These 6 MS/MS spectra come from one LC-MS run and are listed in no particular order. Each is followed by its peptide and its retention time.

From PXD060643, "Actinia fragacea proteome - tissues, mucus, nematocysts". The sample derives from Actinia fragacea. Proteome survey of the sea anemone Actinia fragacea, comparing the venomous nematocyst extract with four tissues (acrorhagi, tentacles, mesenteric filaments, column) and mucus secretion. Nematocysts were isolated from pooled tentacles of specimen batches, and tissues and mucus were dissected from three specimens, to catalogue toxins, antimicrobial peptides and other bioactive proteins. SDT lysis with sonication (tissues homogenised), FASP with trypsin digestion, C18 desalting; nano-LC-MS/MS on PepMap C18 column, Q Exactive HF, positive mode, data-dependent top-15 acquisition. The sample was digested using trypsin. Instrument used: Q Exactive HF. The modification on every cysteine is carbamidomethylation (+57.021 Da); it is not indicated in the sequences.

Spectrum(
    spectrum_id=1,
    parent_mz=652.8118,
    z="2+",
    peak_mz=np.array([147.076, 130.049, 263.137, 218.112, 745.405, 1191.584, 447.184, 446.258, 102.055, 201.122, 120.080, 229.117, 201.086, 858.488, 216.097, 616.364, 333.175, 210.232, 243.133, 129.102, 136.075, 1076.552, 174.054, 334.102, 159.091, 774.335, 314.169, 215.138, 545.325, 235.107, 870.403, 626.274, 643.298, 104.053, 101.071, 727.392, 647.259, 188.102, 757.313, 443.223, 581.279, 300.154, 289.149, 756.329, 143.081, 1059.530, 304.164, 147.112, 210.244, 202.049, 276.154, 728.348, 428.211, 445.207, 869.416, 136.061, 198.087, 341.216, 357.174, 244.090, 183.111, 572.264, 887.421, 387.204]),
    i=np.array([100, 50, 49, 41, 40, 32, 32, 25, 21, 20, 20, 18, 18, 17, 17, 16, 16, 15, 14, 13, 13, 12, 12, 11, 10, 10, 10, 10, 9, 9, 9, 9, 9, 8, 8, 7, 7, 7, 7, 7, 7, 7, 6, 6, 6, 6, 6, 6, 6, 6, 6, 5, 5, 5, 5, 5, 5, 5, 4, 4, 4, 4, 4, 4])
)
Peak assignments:
101.071,immonium Q
102.055,immonium E
104.053,immonium M
130.049,y1-NH3
147.076,y1
188.102,a2
198.087,b2-H2O
201.086,y2-NH3
216.097,b2
218.112,y2
289.149,y3
314.169,int(LEA)
357.174,int(NLE)
428.211,int(NLEA)
443.223,b4
445.207,int(LEAM)
572.264,b5
626.274,b6-NH3
643.298,b6
756.329,b7-H2O
757.313,b7-NH3
774.335,b7
869.416,b8-H2O
870.403,b8-NH3
887.421,b8
Shortlist:
1. NTNLEAMLEAAQ - 99%
Recorded at 66.2 min

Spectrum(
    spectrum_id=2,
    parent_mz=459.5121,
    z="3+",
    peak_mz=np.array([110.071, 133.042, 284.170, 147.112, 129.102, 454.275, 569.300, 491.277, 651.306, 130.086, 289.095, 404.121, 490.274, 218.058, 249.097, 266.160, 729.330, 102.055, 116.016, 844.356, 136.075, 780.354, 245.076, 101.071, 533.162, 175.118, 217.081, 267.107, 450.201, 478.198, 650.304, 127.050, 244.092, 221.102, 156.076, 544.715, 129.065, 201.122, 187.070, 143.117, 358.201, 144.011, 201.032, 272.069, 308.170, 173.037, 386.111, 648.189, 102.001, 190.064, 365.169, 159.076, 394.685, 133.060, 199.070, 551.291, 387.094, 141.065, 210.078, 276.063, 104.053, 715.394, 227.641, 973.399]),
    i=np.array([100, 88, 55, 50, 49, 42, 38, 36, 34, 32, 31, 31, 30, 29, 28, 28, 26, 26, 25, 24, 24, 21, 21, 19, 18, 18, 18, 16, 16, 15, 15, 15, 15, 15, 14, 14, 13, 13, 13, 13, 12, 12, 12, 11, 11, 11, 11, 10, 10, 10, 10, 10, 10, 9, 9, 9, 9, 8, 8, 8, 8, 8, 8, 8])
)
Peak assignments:
101.071,int(GA-CO)
102.055,immonium E
110.071,immonium H
129.065,int(GA)
129.102,y1-H2O
130.086,y1-NH3
133.042,a1
147.112,y1
159.076,int(AD-CO)
187.070,int(AD)
190.064,a2
217.081,int(DE-CO)
218.058,b2
227.641,y4++
244.092,int(GAD)
245.076,int(DE)
266.160,y2-H2O
276.063,int(DC)
284.170,y2
289.095,b3
308.170,int(GIH)
365.169,y6++
386.111,b4-H2O
404.121,b4
454.275,y4
478.198,y8-H2O++
533.162,b5
544.715,y9++
551.291,y5-H2O
569.300,y5
648.189,b6
729.330,y6
844.356,y7
973.399,y8
Shortlist:
1. CGADEDCDGIHK - 99%
Recorded at 9.1 min

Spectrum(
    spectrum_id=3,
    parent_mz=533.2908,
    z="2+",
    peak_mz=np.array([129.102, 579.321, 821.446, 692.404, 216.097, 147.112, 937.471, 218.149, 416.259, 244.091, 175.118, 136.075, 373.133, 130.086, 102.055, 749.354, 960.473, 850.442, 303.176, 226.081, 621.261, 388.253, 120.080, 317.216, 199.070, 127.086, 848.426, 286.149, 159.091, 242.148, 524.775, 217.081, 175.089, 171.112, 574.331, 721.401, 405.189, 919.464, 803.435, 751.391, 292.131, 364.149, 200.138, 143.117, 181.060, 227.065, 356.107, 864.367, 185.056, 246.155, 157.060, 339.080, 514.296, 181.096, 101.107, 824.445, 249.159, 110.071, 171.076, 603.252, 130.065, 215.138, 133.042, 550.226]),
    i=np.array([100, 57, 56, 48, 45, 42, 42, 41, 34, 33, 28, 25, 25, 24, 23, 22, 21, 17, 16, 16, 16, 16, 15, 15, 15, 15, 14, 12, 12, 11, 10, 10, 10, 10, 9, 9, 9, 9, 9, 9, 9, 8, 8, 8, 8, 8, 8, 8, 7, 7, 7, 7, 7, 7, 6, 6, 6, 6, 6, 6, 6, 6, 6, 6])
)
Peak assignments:
101.107,a1
102.055,immonium E
120.080,immonium F
129.102,y1-H2O
130.086,y1-NH3
147.112,y1
159.091,immonium W
200.138,y2-H2O
218.149,y2
242.148,int(AVA)
317.216,y3
364.149,int(SEF)
388.253,y4
405.189,int(FWA)
524.775,precursor-NH3++
550.226,int(SEFW)
574.331,y5
721.401,y6
749.354,b6
848.426,b7
850.442,y7
919.464,b8
937.471,y8
Shortlist:
1. KSEFWAVAK - 99%
Recorded at 26.6 min

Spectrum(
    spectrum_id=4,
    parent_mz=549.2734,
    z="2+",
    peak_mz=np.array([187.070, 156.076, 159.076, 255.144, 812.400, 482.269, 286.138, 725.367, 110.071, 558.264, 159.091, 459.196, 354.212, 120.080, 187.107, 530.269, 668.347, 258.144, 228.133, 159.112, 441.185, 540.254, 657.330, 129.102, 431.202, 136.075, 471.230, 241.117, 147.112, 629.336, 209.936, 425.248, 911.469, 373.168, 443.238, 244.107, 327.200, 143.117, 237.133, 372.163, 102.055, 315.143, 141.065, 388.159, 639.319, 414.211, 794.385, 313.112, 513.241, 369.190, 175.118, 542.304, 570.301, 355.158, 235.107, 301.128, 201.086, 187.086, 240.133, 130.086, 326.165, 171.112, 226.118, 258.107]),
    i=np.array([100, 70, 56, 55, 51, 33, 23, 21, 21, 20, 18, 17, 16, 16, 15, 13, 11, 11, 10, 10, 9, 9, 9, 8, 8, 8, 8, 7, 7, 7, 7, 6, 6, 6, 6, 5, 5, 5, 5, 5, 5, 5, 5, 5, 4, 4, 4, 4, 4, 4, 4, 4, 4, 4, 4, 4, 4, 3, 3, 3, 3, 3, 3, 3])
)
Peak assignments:
110.071,immonium H
143.117,int(AV-CO)
156.076,y1
159.076,a2
159.091,immonium W
159.112,int(VS-CO)
171.112,int(AV)
187.070,b2
187.107,int(VS)
228.133,int(GAV)
237.133,y2-H2O
244.107,int(GW)
255.144,y2
258.144,a3
286.138,b3
301.128,int(GWG)
315.143,int(WGA)
327.200,int(GAVV)
354.212,y3
355.158,b4-H2O
372.163,int(GWGA)
373.168,b4
388.159,int(SGWG)
414.211,int(WGAV)
425.248,y4
482.269,y5
668.347,y6
725.367,y7
794.385,y8-H2O
812.400,y8
911.469,y9
Shortlist:
1. DAVSGWGAVVH - 99%
Recorded at 46.7 min

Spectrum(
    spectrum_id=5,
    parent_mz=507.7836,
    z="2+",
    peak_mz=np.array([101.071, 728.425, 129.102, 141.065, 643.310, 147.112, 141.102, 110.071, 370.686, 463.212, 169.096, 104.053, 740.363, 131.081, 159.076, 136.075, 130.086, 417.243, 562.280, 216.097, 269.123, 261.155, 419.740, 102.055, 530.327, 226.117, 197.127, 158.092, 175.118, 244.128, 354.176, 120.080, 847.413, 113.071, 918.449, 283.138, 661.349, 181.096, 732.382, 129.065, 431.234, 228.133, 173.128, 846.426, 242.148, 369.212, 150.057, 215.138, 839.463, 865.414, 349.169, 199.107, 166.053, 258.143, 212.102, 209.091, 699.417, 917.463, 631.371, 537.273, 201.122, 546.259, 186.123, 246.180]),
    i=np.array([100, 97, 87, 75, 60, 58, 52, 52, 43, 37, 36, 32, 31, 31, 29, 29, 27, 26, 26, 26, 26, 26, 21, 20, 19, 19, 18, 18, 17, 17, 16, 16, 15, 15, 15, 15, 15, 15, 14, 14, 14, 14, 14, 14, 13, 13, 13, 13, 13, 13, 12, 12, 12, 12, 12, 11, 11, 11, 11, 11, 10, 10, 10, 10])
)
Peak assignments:
101.071,immonium Q
129.102,y1-H2O
130.086,y1-NH3
131.081,a2
141.065,b2-H2O
147.112,y1
159.076,b2
244.128,y2-NH3
261.155,y2
269.123,b3-H2O
369.212,int(PTLG)
417.243,y4
419.740,y8-H2O++
530.327,y5
631.371,y6
728.425,y7
839.463,y8-NH3
Shortlist:
1. GTQPTLGVNK - 99%
Recorded at 17.2 min

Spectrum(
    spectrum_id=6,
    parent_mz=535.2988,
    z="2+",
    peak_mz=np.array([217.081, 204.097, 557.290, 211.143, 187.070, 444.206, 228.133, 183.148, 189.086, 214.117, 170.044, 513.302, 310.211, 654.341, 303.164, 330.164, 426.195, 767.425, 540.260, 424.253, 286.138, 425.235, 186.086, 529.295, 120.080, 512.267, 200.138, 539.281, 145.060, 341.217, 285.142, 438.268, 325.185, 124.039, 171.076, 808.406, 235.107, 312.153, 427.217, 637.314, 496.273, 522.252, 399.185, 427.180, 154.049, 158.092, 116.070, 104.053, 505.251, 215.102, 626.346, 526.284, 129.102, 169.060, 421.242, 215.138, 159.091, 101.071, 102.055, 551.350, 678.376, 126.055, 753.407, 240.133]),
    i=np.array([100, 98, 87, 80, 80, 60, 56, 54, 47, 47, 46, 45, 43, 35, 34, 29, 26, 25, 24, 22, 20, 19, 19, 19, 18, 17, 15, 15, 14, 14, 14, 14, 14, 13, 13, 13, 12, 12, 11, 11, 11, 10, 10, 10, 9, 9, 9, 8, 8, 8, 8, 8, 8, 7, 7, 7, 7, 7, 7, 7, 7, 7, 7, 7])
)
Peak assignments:
102.055,immonium E
183.148,int(LP-CO)
186.086,y2-H2O
187.070,y2-NH3
189.086,a2
200.138,int(IN-CO)
204.097,y2
211.143,int(LP)
214.117,int(VN)
217.081,b2
228.133,int(IN)
286.138,y3-NH3
303.164,y3
310.211,int(PIV)
312.153,b3-H2O
325.185,int(NLP)
330.164,b3
341.217,int(INL)
424.253,int(PIVN)
426.195,b4-H2O
427.180,b4-NH3
438.268,int(INLP)
444.206,b4
496.273,y5-NH3
513.302,y5
529.295,a5
539.281,b5-H2O
540.260,b5-NH3
557.290,b5
626.346,a6
637.314,b6-NH3
654.341,b6
767.425,b7
Shortlist:
1. SEINLPIVNA - 99%
Recorded at 64.6 min